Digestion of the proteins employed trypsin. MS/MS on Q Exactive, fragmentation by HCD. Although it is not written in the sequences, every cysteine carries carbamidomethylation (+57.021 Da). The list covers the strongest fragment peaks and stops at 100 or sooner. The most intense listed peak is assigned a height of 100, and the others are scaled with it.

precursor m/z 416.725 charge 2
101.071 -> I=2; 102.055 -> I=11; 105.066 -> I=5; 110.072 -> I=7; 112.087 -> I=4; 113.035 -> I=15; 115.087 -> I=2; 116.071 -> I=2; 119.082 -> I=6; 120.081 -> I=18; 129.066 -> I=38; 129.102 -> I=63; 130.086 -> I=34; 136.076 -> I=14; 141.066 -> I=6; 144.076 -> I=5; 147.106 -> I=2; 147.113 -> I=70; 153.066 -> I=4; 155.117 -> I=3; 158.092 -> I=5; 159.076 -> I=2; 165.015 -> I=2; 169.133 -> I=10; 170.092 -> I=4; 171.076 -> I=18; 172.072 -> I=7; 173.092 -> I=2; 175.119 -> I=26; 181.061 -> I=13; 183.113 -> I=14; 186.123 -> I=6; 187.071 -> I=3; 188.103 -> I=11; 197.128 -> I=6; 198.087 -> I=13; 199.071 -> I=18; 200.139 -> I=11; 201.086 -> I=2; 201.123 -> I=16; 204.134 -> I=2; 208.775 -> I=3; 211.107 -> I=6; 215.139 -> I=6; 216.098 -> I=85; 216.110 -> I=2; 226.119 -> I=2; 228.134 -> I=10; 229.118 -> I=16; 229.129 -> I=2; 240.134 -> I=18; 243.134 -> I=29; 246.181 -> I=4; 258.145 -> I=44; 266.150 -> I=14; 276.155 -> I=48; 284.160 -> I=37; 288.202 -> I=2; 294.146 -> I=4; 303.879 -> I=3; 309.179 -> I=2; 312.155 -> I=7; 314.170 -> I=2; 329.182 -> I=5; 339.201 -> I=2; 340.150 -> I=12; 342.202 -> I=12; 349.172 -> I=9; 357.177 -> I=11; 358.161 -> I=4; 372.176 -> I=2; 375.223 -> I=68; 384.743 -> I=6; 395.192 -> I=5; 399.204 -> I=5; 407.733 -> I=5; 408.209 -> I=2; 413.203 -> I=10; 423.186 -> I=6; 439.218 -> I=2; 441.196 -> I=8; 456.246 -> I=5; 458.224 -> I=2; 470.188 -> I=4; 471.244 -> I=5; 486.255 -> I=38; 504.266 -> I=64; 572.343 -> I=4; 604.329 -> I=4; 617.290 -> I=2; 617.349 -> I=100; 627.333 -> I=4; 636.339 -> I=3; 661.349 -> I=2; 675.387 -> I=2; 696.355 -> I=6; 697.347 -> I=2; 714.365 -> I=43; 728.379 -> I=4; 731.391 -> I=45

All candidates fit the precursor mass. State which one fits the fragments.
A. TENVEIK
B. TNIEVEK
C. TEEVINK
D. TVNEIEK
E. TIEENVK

B - TNIEVEK. Ion matches (b and y): 2 for A, 10 for B, 2 for C, 4 for D and 4 for E.

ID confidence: secure, 99%
Interpreted peaks:
617.349 y5
216.098 b2
147.113 y1
375.223 y3
504.266 y4
129.102 y1-H2O
276.155 y2
731.391 y6
258.145 y2-H2O
714.365 y6-NH3
486.255 y4-H2O
130.086 y1-NH3
243.134 internal-IE
199.071 b2-NH3
229.118 internal-EV
201.123 internal-EV-CO
198.087 b2-H2O
340.150 internal-EVE-H2O
342.202 internal-IEV
188.103 a2
357.177 internal-NIE
200.139 internal-NI-CO
102.055 immonium E
228.134 internal-NI
441.196 b4-NH3
312.155 b3-NH3
211.107 internal-EV-H2O
215.139 internal-IE-CO
456.246 internal-NIEV
329.182 b3
471.244 internal-IEVE
358.161 internal-EVE
408.209 prec-NH3^2
309.179 y5^2
458.224 b4